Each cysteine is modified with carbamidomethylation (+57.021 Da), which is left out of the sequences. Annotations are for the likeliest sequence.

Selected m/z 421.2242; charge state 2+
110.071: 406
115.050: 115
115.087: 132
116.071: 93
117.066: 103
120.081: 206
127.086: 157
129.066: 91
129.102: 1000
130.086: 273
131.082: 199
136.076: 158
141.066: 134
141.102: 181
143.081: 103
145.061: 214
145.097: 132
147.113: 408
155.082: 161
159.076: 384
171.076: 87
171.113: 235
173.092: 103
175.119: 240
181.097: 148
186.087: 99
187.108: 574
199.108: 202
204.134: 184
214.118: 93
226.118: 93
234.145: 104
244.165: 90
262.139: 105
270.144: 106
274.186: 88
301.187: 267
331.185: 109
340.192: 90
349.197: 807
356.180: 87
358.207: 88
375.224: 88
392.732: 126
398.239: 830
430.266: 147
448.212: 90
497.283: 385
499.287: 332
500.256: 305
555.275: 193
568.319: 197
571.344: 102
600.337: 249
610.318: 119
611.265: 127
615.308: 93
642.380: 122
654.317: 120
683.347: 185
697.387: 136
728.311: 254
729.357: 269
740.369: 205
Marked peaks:
* 147.113 = y1+
* 204.134 = y2+
* 301.187 = y3+
* 398.239 = y4+
* 499.287 = y5+
* 600.337 = y6+
* 697.387 = y7+
* 349.197 = y7++
* 145.061 = b2+
* 129.102 = y1-H2O+
* 130.086 = y1-NH3+
* 187.108 = y2-NH3+
* 340.192 = y7-H2O++
* 117.066 = a2+
* 214.118 = a3+
Best hit: SGPTTPPGK [99%]
Modifications: none
Elemental formula: C36H60N10O13
Monoisotopic mass: 840.4341 Da
Protein: Endoplasmic reticulum junction formation protein lunapark (A0A0F7SMG7)
Organism: Phaffia rhodozyma
Measured neutral mass: 840.434 Da

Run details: The origin of the sample is Phaffia rhodozyma. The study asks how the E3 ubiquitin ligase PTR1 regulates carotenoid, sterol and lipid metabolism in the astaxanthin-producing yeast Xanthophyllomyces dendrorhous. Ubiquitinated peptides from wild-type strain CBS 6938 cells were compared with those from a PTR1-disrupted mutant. The sample: strain: CBS 6938; material: cells; time: 12 h culture; extract: K-ε-GG ubiquitin remnant peptide enrichment. Proteolytic enzyme: trypsin. The mass spectrometer used was Q Exactive HF-X, with HCD as the fragmentation method.